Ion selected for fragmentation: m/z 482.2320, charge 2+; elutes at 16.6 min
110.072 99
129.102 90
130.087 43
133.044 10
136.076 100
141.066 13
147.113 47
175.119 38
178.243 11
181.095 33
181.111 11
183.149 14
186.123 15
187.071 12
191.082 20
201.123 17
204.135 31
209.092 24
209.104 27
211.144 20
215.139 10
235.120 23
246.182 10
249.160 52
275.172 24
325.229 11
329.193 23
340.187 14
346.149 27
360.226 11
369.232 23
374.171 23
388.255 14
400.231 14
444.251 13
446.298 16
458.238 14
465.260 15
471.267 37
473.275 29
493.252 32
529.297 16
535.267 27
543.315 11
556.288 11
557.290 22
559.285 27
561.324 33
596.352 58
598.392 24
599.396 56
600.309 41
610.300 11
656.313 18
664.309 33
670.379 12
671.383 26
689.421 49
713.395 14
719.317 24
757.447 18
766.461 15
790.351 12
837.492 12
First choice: ADIEAM[+15.9949]AAR
Conf.: very likely, 90%
PTMs: oxidation on M6
Elemental formula: C38H66N12O15S
Calculated monoisotopic mass: 962.4491 Da
Mass error: +0.3 ppm
Explained intensity: 13%
Backbone bonds with an ion: 4 of 8
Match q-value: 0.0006
Organism: Moorella thermoacetica
Neutral mass: 962.449 Da
Stretches of unproven order: A1-D2, A5-A8
Peak annotations:
175.12,y1
187.07,b2
400.23,y4-CH4SO
471.27,y5-CH4SO
535.27,y5
600.31,y6-CH4SO
664.31,y6
713.40,y7-CH4SO
Likely also present: AHAGGVYAC[+57.0215]TEGPR, 3+, precursor 482.56. Ions: b2 209.10, y3 329.19, y4 458.24, b6 493.25, y5 559.29, b7 656.31, y6 719.32, y7 790.35

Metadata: The sample material stems from Moorella thermoacetica ATCC 39073. Proteolytic enzyme: trypsin. The measurements used Orbitrap Fusion Lumos as the mass spectrometer and HCD for fragmentation.